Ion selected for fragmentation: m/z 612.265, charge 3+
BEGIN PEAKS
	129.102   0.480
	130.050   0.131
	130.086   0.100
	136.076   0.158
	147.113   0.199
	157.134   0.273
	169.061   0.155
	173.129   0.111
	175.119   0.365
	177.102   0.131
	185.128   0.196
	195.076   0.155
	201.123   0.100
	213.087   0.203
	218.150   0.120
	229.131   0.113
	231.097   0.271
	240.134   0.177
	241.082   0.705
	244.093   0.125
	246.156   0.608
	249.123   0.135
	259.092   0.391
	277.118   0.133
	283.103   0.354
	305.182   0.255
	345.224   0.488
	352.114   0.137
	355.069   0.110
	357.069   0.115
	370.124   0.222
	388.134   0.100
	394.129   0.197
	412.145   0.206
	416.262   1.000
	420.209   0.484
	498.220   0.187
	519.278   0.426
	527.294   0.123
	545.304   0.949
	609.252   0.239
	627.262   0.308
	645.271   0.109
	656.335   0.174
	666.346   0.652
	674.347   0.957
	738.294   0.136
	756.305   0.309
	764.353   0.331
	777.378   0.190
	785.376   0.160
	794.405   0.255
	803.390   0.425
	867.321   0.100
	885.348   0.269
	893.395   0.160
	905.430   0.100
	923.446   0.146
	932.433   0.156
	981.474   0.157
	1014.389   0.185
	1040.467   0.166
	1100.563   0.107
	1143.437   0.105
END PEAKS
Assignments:
ion	m/z
y1+	175.119
y2+	246.156
y3+	345.224
y4+	416.262
y5+	545.304
y6+	674.347
y7+	803.390
y8+	932.433
b2+	259.092
b3+	388.134
b5+	645.271
y2-NH3+	229.131
y5-H2O+	527.294
y6-H2O+	656.335
y7-H2O+	785.376
b2-H2O+	241.082
b3-H2O+	370.124
b4-H2O+	498.220
b5-H2O+	627.262
b6-H2O+	756.305
b7-H2O+	885.348
b8-H2O+	1014.389
b9-H2O+	1143.437
a2+	231.097
Sequence: Q[+0.9840]EEKEEEEEEEAVAR
Certainty: almost certain, 99%
Modified residues: deamidation on Q1; Formula: C73H115N19O36; Calculated mass: 1833.7752 Da; Explained intensity: 52%; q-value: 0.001; Protein match: Chromogranin-A (Chga, P26339); Position in protein: 235-249; Organism: Mus musculus; Neutral mass: 1833.773 Da

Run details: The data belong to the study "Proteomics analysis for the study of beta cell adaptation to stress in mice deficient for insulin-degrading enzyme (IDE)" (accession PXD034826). Derived from Mus musculus. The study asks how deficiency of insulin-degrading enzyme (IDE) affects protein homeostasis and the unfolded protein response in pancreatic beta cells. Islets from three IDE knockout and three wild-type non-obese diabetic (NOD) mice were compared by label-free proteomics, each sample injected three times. The sample: strain: NOD; material: pancreatic islets. Proteins were digested with trypsin. Run on timsTOF. Multiply charged fragments may be listed at their singly charged m/z, since the data were charge-deconvoluted.